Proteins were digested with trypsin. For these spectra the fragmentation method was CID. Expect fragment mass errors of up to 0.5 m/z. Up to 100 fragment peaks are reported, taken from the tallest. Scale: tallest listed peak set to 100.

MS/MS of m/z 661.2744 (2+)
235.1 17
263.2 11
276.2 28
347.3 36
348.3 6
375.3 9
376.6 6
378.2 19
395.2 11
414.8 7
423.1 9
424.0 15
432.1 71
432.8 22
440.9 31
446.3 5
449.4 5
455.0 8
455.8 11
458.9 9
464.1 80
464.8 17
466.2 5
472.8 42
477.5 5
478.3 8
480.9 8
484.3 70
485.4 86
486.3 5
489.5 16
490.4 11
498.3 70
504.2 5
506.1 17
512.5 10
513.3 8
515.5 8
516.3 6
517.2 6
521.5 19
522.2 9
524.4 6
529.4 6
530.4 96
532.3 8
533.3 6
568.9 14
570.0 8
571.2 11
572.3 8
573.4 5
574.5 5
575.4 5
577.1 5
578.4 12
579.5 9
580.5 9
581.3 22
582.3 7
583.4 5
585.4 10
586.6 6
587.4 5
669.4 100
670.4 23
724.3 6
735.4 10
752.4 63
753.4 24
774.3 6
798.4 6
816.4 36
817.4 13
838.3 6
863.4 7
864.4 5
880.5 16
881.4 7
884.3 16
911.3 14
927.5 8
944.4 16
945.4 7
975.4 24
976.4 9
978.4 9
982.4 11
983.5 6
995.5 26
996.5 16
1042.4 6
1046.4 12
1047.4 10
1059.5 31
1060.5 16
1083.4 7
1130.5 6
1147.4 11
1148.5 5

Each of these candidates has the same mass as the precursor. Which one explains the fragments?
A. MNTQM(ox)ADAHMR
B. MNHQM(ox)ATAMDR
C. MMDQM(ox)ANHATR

(C)
In terms of matched b and y ions, the counts are 5 for A, 3 for B and 18 for C.

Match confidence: very high
Peak labels:
- a2, 235.1
- b2, 263.2
- y2, 276.2
- y3, 347.3
- b3, 378.2
- y8(2+), 472.8
- a4, 478.3
- y4, 484.3
- b4, 506.1
- y9(2+), 530.4
- y5-17, 581.3
- y5-17 M+1, 582.3
- y6, 669.4
- y6 M+1, 670.4
- b6, 724.3
- y7-18, 798.4
- y7, 816.4
- y7 M+1, 817.4
- b7, 838.3
- y8-17, 927.5
- y8, 944.4
- y8 M+1, 945.4
- b8, 975.4
- b8 M+1, 976.4
- y9-17, 1042.4
- b9, 1046.4
- y9, 1059.5
- y9 M+1, 1060.5
- b10-17, 1130.5
- b10, 1147.4
- b10 M+1, 1148.5